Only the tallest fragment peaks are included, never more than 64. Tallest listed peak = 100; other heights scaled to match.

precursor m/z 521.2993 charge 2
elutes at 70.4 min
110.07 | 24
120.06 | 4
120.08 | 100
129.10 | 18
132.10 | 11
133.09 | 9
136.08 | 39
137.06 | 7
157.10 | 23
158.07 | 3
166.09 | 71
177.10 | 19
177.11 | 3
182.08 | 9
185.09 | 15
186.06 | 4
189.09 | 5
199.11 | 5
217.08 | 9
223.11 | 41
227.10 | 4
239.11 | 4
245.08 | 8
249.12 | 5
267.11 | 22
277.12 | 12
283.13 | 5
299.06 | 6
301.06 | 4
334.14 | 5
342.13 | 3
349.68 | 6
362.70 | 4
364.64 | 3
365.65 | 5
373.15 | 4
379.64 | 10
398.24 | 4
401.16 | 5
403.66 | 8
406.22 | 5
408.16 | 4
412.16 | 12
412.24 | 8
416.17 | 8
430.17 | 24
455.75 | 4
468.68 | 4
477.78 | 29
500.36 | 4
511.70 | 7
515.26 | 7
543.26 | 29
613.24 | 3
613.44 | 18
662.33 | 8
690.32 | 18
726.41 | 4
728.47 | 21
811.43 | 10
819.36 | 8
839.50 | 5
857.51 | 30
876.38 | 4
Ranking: {"SPEDLRLVL": "99%"}
Modified residues: none
Error: -2.5 ppm
Explained intensity: 22%
Bond coverage: 8 of 8
Measured neutral mass: 1040.584 Da
Order not shown by the fragments: none
Explained peaks: 132.10 -> y1+; 157.10 -> a2+; 185.09 -> b2+; 342.13 -> PED internal; 349.68 -> b6++; 406.22 -> b7++; 455.75 -> b8++; 477.78 -> y8++; 500.36 -> y4+; 613.44 -> y5+; 728.47 -> y6+; 811.43 -> b7+; 839.50 -> y7-H2O+; 857.51 -> y7+

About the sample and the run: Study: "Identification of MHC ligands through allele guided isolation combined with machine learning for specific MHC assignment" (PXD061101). Species of origin: Homo sapiens. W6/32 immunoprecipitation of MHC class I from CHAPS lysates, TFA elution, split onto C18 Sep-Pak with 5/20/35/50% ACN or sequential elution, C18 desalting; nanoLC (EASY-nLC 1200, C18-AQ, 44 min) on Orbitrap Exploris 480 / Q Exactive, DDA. Protease treatment was omitted before the peptides were measured. Acquired with HCD fragmentation.